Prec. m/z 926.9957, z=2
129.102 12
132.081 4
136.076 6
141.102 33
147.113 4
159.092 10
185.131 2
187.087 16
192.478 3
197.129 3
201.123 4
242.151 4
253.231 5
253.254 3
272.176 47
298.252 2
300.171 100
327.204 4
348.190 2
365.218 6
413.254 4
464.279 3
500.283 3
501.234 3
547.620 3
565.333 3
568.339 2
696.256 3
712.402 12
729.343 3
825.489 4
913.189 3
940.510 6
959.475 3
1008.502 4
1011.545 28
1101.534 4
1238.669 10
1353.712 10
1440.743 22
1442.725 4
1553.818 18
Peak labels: 147.11 = y1 | 365.22 = y3 | 464.28 = y4 | 565.33 = y5 | 712.40 = y6 | 825.49 = y7 | 940.51 = y8 | 1011.55 = y9 | 1238.67 = y12 | 1353.71 = y13 | 1440.74 = y14 | 1553.82 = y15 | 300.17 = b2 | 413.25 = b3 | 500.28 = b4 | 729.34 = b7 | 129.10 = y1-H2O | 201.12 = y2-NH3 | 348.19 = y3-NH3 | 272.18 = a2 | 242.15 = int GIA | 159.09 = imm(W)
Interpretation: LWISN(deam)GGIADIFTVFAK
Confidence: secure
Formula: C89H133N19O24 | Theoretical neutral mass: 1851.9771 Da | Matched intensity: 74% | Bonds covered: 13 of 16 | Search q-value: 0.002 | Species: Nematostella vectensis | Observed mass: 1851.977 Da

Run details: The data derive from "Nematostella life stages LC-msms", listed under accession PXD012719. The origin of the sample is Nematostella vectensis. Proteins were digested with trypsin. Run on Q Exactive. The software merged each recognised isotope cluster into one peak at charge 1.